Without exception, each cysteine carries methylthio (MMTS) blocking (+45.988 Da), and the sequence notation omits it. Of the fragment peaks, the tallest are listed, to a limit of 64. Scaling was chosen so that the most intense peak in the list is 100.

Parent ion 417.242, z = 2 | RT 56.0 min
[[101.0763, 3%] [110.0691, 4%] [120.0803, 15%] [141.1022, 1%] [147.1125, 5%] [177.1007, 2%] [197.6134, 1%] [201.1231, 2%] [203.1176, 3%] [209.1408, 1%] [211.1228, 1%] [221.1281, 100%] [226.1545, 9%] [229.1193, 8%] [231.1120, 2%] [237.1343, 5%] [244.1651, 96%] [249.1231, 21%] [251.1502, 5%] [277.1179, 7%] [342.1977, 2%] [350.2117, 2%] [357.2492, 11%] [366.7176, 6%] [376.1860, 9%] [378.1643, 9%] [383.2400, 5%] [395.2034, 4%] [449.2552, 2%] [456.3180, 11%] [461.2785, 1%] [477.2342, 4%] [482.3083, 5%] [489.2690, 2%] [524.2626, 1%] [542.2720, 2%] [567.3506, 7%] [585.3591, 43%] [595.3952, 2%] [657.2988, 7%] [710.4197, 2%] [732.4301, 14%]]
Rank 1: TFEVIPK (confidence 99%)
Formula: C40H64N8O11 | Explained intensity: 86% | Precursor neutral mass: 832.469 Da | Stretches of unproven order: none
Fragment assignments: [(147.1125, "y_1+"), (244.1651, "y_2+"), (357.2492, "y_3+"), (456.3180, "y_4+"), (585.3591, "y_5+"), (732.4301, "y_6+"), (366.7176, "y_6++"), (249.1231, "b_2+"), (378.1643, "b_3+"), (477.2342, "b_4+"), (226.1545, "y_2-H2O+"), (567.3506, "y_5-H2O+"), (231.1120, "b_2-H2O+"), (221.1281, "a_2+"), (201.1231, "int EV-CO"), (229.1193, "int EV"), (277.1179, "int FE"), (376.1860, "int FEV"), (489.2690, "int FEVI"), (120.0803, "imm(F)")]

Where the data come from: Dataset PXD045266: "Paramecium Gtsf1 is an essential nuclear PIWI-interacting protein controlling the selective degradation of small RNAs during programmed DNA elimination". In terms of species, the sample is from Paramecium triaurelia. Recorded for this sample: strain: 51; material: whole cells; time: about 1.5 h before onset of autogamy; extract: anti-FLAG immunoprecipitation. The protease used was trypsin. The instrument used was LTQ Orbitrap Elite.